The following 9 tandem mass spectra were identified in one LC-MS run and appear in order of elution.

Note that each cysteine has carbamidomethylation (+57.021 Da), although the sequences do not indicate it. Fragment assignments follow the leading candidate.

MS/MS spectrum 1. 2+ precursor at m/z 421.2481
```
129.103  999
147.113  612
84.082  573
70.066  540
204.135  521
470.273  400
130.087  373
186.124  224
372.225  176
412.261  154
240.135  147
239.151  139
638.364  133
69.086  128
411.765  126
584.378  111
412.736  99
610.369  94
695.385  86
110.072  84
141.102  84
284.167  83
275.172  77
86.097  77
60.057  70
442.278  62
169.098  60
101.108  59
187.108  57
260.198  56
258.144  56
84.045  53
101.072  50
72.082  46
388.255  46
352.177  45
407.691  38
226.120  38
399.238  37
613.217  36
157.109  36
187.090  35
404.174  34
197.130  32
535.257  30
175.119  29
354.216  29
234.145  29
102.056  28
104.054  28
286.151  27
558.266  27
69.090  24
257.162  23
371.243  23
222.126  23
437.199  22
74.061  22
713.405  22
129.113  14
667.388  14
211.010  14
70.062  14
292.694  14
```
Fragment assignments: 129.103 = y_1-H2O | 147.113 = y_1 | 84.082 = Imm-K-NH3 | 70.066 = Imm-P | 204.135 = y_2 | 470.273 = b_4 | 130.087 = y_1-NH3 | 186.124 = y_2-H2O | 372.225 = y_4 | 240.135 = int APA | 638.364 = b_6 | 412.736 = p-NH3 2+ | 610.369 = a_6 | 695.385 = b_7 | 141.102 = int AP-CO | 284.167 = b_5 2+ | 275.172 = y_3 | 86.097 = Imm-L/I | 442.278 = a_4 | 169.098 = int AP | 101.108 = Imm-K | 187.108 = y_2-NH3 | 258.144 = y_3-NH3 | 84.045 = Imm-E-H2O | 226.120 = int PAG | 399.238 = b_3 | 354.216 = y_4-H2O | 102.056 = Imm-E | 286.151 = b_2 | 257.162 = y_3-H2O | 371.243 = a_3 | 129.113 = a_1 | 667.388 = a_7
Best hit: RELAPAGK - high, 99%
Precursor mass error: -0.1 ppm
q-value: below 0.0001

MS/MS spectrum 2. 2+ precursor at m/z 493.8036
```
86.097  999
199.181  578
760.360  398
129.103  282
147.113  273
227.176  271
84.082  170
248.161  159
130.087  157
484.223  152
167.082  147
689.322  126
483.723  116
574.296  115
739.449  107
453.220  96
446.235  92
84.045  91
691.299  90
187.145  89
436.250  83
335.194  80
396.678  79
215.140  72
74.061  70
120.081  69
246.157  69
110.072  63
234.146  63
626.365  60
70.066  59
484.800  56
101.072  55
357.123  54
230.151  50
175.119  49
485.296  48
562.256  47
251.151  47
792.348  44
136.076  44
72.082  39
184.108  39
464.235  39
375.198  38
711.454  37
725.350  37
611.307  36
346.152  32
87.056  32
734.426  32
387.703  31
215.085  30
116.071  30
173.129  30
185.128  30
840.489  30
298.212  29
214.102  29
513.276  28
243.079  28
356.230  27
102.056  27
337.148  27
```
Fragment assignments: 86.097 = Imm-L/I | 129.103 = y_1-H2O | 147.113 = y_1 | 84.082 = Imm-K-NH3 | 248.161 = y_2 | 130.087 = y_1-NH3 | 739.449 = b_6 | 84.045 = Imm-E-H2O | 74.061 = Imm-T | 626.365 = b_5 | 484.800 = p-H2O 2+ | 230.151 = y_2-H2O | 485.296 = p-NH3 2+ | 711.454 = a_6 | 87.056 = Imm-N | 840.489 = b_7 | 513.276 = b_4 | 102.056 = Imm-E
Best hit: INRELLTK - fairly high, 95%
Precursor mass error: +0.6 ppm
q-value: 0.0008
Probable co-eluting peptide: LLADQAEAR (2+), giving 175.119 = y_1 | 227.176 = b_2 | 246.157 = y_2 | 298.212 = b_3 | 375.198 = y_3 | 446.235 = y_4 | 574.296 = y_5 | 689.322 = y_6 | 760.360 = y_7

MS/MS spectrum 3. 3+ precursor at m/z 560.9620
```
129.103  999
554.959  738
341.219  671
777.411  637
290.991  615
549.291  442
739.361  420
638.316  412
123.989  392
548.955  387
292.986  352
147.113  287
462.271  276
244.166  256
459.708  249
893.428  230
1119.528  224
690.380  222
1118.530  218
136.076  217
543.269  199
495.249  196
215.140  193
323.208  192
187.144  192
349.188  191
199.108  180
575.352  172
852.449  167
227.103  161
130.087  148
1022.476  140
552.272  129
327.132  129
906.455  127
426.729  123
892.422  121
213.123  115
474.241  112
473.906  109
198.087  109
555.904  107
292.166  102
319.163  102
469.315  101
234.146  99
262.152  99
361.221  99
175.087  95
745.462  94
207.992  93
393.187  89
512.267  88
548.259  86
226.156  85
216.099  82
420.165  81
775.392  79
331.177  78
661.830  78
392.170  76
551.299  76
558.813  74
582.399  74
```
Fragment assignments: 129.103 = y_1-H2O | 554.959 = p-H2O 3+ | 341.219 = y_3 | 147.113 = y_1 | 244.166 = y_2 | 459.708 = b_9-H2O 2+ | 136.076 = Imm-Y | 323.208 = y_3-H2O | 130.087 = y_1-NH3 | 469.315 = y_4 | 745.462 = y_6 | 548.259 = b_5-H2O | 226.156 = y_2-H2O | 420.165 = b_4-H2O | 661.830 = b_12-H2O 2+ | 582.399 = y_5
Best hit: EGNHKPGTDYLKPPK - fairly high, 90%
Precursor mass error: +0.6 ppm
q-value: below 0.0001
Probable co-eluting peptide: GGTESDLTVSR (2+), giving 216.099 = b_3 | 262.152 = y_2 | 361.221 = y_3 | 462.271 = y_4 | 575.352 = y_5 | 690.380 = y_6 | 777.411 = y_7 | 906.455 = y_8

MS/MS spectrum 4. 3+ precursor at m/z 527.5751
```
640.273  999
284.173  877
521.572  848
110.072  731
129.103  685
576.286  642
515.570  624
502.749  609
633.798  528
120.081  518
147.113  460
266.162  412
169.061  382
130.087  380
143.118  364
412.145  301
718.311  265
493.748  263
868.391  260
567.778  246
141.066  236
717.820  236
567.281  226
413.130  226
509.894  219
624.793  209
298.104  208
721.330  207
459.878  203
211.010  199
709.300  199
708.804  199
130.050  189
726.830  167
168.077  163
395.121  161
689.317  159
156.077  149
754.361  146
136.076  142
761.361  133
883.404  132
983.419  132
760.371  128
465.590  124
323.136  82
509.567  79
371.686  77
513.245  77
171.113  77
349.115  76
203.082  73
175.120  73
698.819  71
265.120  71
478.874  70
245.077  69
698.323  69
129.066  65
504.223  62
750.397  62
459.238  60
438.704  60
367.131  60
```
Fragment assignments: 640.273 = b_11-H2O 2+ | 284.173 = y_2 | 521.572 = p-H2O 3+ | 110.072 = Imm-H | 129.103 = y_1-H2O | 576.286 = y_9 2+ | 502.749 = y_8 2+ | 633.798 = y_10 2+ | 120.081 = Imm-F | 147.113 = y_1 | 266.162 = y_2-H2O | 169.061 = b_2-NH3 | 130.087 = y_1-NH3 | 412.145 = b_4-H2O | 718.311 = y_12-NH3 2+ | 493.748 = y_8-H2O 2+ | 567.778 = y_9-NH3 2+ | 717.820 = y_12-H2O 2+ | 567.281 = y_9-H2O 2+ | 413.130 = b_4-NH3 | 624.793 = y_10-H2O 2+ | 298.104 = b_3-NH3 | 709.300 = b_12-NH3 2+ | 708.804 = b_12-H2O 2+ | 726.830 = y_12 2+ | 168.077 = b_2-H2O | 689.317 = y_11-H2O 2+ | 761.361 = y_6 | 513.245 = y_4 | 698.819 = y_11 2+ M+1 | 245.077 = int ED | 698.323 = y_11 2+ | 459.238 = y_7 2+
Best hit: QGEDFSRTFNDHK - high, 99%
Precursor mass error: +1.2 ppm
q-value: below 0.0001

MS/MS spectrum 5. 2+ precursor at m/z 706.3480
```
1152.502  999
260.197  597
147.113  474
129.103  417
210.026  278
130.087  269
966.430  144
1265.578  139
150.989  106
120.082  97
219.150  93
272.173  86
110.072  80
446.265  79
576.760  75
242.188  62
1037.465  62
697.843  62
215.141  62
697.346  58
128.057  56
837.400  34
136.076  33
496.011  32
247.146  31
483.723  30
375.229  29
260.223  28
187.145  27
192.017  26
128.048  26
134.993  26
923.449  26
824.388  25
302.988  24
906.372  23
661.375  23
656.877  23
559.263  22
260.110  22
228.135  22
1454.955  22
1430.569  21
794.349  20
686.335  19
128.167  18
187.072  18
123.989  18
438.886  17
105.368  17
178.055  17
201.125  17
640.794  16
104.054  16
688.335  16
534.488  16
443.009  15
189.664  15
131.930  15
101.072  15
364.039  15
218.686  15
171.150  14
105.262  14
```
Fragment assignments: 1152.502 = b_10 | 260.197 = y_2 | 147.113 = y_1 | 129.103 = y_1-H2O | 130.087 = y_1-NH3 | 966.430 = b_8 | 1265.578 = b_11 | 120.082 = Imm-F | 219.150 = a_2 | 446.265 = y_4 | 576.760 = b_10 2+ | 242.188 = y_2-H2O | 1037.465 = b_9 | 697.843 = p-NH3 2+ | 697.346 = p-H2O 2+ | 837.400 = b_7 | 247.146 = b_2 | 483.723 = b_8 2+ | 375.229 = y_3 | 187.072 = int AD | 104.054 = Imm-M | 688.335 = b_6-H2O
Best hit: FVSRSEMEADIK - high, 99%
Precursor mass error: +0.1 ppm
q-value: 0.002

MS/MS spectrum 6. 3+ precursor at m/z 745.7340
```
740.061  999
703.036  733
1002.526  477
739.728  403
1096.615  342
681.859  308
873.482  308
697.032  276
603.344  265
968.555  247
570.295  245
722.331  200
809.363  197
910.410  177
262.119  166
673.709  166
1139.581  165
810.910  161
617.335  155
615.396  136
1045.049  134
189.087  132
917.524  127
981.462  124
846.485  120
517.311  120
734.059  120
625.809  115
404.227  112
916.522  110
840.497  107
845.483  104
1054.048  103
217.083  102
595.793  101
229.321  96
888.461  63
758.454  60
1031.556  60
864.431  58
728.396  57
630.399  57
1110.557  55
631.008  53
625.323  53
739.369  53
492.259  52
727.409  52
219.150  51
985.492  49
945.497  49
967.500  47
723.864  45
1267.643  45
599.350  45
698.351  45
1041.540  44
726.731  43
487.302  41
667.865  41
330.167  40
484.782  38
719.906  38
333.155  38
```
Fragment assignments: 740.061 = p-NH3 3+ | 1002.526 = y_8 | 739.728 = p-H2O 3+ | 1096.615 = b_9 | 681.859 = b_11 2+ | 873.482 = y_7 | 968.555 = b_8 | 570.295 = y_9 2+ | 673.709 = y_16 3+ | 1139.581 = y_9 | 810.910 = b_13 2+ | 617.335 = b_10 2+ | 615.396 = y_5 | 1045.049 = b_17 2+ | 189.087 = a_2 | 625.809 = y_10-NH3 2+ | 840.497 = b_7 | 217.083 = b_2 | 888.461 = y_14-NH3 2+ | 625.323 = y_10-H2O 2+ | 727.409 = b_6 | 985.492 = y_8-NH3 | 945.497 = b_15 2+ | 1267.643 = y_10 | 599.350 = b_5 | 698.351 = y_11 2+ | 330.167 = b_3 | 484.782 = b_8 2+
Best hit: SELLRQLQQHEEELRAQK - high, 99%
Precursor mass error: +1.5 ppm
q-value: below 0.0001

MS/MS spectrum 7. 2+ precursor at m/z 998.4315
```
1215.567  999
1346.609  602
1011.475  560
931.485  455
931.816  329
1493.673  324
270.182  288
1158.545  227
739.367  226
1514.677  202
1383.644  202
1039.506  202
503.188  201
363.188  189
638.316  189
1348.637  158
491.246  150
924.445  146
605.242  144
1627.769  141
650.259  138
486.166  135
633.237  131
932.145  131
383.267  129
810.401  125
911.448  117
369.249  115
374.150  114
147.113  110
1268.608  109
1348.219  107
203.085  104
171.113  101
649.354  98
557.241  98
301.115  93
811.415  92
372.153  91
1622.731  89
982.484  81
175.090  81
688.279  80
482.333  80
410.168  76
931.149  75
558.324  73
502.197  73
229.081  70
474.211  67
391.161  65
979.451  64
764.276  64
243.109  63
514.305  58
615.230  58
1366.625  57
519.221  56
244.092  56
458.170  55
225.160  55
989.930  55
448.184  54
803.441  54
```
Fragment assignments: 1215.567 = y_11 | 1346.609 = y_12 | 1011.475 = y_9 | 1493.673 = y_13 | 1158.545 = y_10 | 739.367 = y_6 | 503.188 = b_5 | 363.188 = y_3 | 638.316 = y_5 | 491.246 = y_4 | 924.445 = y_8 | 650.259 = b_6 | 486.166 = b_5-NH3 | 633.237 = b_6-NH3 | 810.401 = y_7 | 374.150 = b_4 | 147.113 = y_1 | 203.085 = b_2 | 301.115 = int GNE | 372.153 = int AGNE | 1622.731 = y_14 | 175.090 = a_2 | 391.161 = int NEF | 764.276 = b_7-NH3 | 243.109 = int AGN | 244.092 = int NE | 989.930 = p-NH3 2+ | 448.184 = int GNEF
Best hit: MAGNEFMGFSNATFQSEK - high, 99%
Precursor mass error: -0.9 ppm
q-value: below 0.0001

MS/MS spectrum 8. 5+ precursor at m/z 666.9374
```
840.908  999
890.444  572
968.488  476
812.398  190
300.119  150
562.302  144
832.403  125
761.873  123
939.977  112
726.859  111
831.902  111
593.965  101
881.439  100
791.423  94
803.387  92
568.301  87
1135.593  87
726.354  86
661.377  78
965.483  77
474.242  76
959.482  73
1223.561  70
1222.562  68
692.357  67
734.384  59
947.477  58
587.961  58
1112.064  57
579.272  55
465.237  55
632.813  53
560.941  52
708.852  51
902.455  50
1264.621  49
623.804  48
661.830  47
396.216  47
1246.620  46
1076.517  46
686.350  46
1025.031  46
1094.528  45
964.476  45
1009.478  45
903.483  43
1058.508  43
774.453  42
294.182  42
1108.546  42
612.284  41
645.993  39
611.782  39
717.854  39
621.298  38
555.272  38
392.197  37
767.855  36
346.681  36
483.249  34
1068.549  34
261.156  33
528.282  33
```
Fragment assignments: 840.908 = y_15 2+ | 890.444 = y_16 2+ | 968.488 = y_18 2+ | 812.398 = y_14 2+ | 300.119 = b_3-H2O | 832.403 = y_15-NH3 2+ | 761.873 = y_13 2+ | 939.977 = y_17 2+ | 726.859 = b_14 2+ | 831.902 = y_15-H2O 2+ | 593.965 = y_16 3+ | 881.439 = y_16-H2O 2+ | 803.387 = y_14-H2O 2+ | 726.354 = y_12 2+ | 959.482 = y_18-H2O 2+ | 692.357 = int PCAHLL | 1112.064 = y_21 2+ | 579.272 = int PCAHL | 560.941 = y_15 3+ | 661.830 = y_11 2+ | 686.350 = y_6 | 1025.031 = y_19 2+ | 1009.478 = b_9 | 294.182 = y_2 | 1108.546 = b_10 | 645.993 = y_18 3+ | 717.854 = b_14-H2O 2+ | 1068.549 = y_20 2+ | 528.282 = y_4
Best hit: STEPCAHLLVSSIGVVGTAEQNRTHSASFFK - high, 99%
Precursor mass error: +1.3 ppm
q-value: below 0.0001
Probable co-eluting peptide: FRSETITEEELVGLMNK (3+), giving 261.156 = y_2 | 392.197 = y_3 | 562.302 = y_5 | 621.298 = b_5 | 734.384 = b_6 | 774.453 = y_7 | 964.476 = b_8 | 1222.562 = b_10

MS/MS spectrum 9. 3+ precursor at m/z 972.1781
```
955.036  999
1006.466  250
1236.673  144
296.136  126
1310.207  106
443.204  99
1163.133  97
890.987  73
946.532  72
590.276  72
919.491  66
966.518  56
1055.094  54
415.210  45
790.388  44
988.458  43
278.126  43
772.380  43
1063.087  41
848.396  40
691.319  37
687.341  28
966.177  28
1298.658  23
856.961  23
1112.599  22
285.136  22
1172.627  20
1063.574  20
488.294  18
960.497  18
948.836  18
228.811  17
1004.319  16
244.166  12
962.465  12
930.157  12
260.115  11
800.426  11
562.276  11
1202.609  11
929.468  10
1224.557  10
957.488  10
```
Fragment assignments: 955.036 = y_16 2+ | 1006.466 = b_9 | 1236.673 = y_21 2+ | 296.136 = b_3 | 1310.207 = y_22 2+ | 443.204 = b_4 | 1163.133 = y_20 2+ | 946.532 = y_16-NH3 2+ | 590.276 = b_5 | 919.491 = y_23 3+ | 966.518 = p-NH3 3+ | 415.210 = a_4 | 790.388 = b_7 | 988.458 = b_9-H2O | 278.126 = b_3-H2O | 772.380 = b_7-H2O | 1063.087 = y_18 2+ | 691.319 = b_6 | 687.341 = b_12 2+ | 966.177 = p-H2O 3+ | 1298.658 = y_11-NH3 | 856.961 = b_15 2+ | 1112.599 = y_19 2+ | 285.136 = int HF | 488.294 = y_4 | 800.426 = b_14 2+ | 562.276 = a_5 | 1202.609 = y_10
Best hit: ASHFFTVTDPRNILLTNEQLENARK - fairly high, 90%
Precursor mass error: +0.9 ppm
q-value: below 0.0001

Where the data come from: Sample organism: Mus musculus. Conditions of this sample: material: primary hepatocytes; genotype: liver-specific Cluh knockout. The enzyme used for digestion was trypsin. The instrument in this experiment was Q Exactive; ions were fragmented by HCD.